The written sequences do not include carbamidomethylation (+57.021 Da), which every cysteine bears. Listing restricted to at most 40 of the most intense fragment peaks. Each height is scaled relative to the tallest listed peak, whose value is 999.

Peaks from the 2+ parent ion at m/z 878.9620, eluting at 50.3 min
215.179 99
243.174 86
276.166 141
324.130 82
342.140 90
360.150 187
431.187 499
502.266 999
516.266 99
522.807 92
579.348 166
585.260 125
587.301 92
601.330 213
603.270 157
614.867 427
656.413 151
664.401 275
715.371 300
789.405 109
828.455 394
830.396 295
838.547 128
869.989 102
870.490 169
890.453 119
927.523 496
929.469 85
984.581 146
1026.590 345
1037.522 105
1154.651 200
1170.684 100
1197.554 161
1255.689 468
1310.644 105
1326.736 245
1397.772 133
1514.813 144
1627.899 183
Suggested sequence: [Carbamyl]-STQAATQVVLNVPETR, very strong
Modified residues: carbamylation on the N-terminus
Formula: C73H125N23O27
Calculated monoisotopic mass: 1755.9115 Da
Error: -1.2 ppm
Matched intensity: 58%
Observed mass: 1755.909 Da
Annotated peaks:
y2	276.166
b3-H2O	342.140
b3	360.150
b4	431.187
y4	502.266
b6-H2O	585.260
y5	601.330
b6	603.270
y6	715.371
y7	828.455
b8	830.396
y8	927.523
b9	929.469
y9	1026.590
y10	1154.651
y12	1326.736
y13	1397.772

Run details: The sample comes from Homo sapiens. Sample details: strain: BT-474; material: cultured breast cancer cells; extract: full proteome, hydrophilic strong anion exchange fractionation; fraction: 3. Proteins were digested with trypsin. Fragmentation mode: HCD.